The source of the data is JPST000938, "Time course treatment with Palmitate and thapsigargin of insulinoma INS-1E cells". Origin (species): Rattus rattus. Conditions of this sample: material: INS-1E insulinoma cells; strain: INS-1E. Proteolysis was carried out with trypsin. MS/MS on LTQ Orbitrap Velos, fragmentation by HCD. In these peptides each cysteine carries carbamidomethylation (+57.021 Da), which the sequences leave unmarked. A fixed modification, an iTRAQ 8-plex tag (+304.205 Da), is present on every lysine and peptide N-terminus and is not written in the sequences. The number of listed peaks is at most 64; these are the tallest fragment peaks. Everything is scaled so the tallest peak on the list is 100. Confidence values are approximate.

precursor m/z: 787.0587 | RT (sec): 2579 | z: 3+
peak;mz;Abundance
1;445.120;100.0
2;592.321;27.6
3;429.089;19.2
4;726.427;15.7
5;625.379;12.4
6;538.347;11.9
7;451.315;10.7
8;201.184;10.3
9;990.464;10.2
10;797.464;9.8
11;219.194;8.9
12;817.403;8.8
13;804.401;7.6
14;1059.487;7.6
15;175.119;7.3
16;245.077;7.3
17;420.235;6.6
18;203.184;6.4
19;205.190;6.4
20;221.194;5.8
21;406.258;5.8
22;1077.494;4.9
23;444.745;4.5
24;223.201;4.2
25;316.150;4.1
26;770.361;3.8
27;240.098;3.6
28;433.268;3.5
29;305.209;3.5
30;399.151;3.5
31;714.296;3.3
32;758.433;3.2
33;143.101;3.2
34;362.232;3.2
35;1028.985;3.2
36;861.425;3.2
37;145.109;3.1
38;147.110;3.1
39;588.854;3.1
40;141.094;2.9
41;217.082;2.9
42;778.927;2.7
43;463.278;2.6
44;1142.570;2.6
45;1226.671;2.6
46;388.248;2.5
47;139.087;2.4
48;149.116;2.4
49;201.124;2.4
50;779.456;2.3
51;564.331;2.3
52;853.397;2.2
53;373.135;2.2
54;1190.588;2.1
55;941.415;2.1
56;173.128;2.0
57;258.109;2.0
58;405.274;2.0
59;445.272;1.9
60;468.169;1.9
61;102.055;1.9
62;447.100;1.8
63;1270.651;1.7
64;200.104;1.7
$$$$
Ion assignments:
mz,ion
102.055,Imm-E
305.209,intact tag
316.150,int(SLD)
373.135,int(DEQ)
399.151,int(GEPD)
406.258,b1+
445.272,b2-H2O+
451.315,y1+
463.278,b2+
538.347,y2+
564.331,a3+
592.321,b3+
625.379,y3+
726.427,y4+
779.456,y5-H2O+
797.464,y5+
804.401,b5+
861.425,b6+
990.464,b7+
1059.487,b8-H2O+
1077.494,b8+
1190.588,b9+
Putative peptide: TGEPDGESLDEQATSSK
Confidence: 0.99
PTMs: only the fixed ones | Formula: C83[13C]14H159N25[15N]2O40 | Calculated mass: 2358.1648 Da | Error: -4.5 ppm | Explained intensity: 36% | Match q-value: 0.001